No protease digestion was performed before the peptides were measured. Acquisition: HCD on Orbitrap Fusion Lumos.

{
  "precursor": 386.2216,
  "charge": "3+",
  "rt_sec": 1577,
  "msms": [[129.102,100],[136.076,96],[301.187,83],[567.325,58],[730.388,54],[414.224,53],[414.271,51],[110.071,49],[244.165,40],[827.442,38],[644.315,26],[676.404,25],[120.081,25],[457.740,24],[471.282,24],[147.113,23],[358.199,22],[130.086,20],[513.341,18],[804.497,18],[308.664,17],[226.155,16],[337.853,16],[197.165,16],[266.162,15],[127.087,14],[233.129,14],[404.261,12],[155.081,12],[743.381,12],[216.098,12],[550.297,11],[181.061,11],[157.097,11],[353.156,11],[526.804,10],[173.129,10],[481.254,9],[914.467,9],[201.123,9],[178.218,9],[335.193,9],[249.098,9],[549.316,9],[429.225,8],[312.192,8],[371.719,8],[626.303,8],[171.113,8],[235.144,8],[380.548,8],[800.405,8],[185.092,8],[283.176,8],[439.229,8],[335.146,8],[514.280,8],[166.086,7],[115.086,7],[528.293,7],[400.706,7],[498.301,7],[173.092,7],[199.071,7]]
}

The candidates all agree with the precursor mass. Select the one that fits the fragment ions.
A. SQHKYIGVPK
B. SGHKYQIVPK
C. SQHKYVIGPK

C, that is, SQHKYVIGPK. Matched fragment ions of the b and y series: 10 for A, 2 for B and 13 for C.

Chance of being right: 99%
Identified fragments: 110.071: immonium H, 127.087: int. GP-28, 129.102: y_1-18, 130.086: y_1-17, 136.076: immonium Y, 147.113: y_1, 155.081: int. GP, 171.113: int. IG, 199.071: b_2-17, 216.098: b_2, 226.155: y_2-18, 244.165: y_2, 266.162: int. HK, 283.176: y_3-18, 301.187: y_3, 335.146: b_3-18, 353.156: b_3, 380.548: precursor-17^3, 414.271: y_4, 429.225: int. HKY, 471.282: y_8^2, 481.254: b_4, 513.341: y_5, 528.293: int. HKYV, 626.303: b_5-18, 644.315: b_5, 676.404: y_6, 743.381: b_6, 804.497: y_7
Probably mixed in: KISPYYRTK, 3+, precursor 385.89. Ions: 404.261: y_3, 567.325: y_4, 730.388: y_5, 827.442: y_6, 914.467: y_7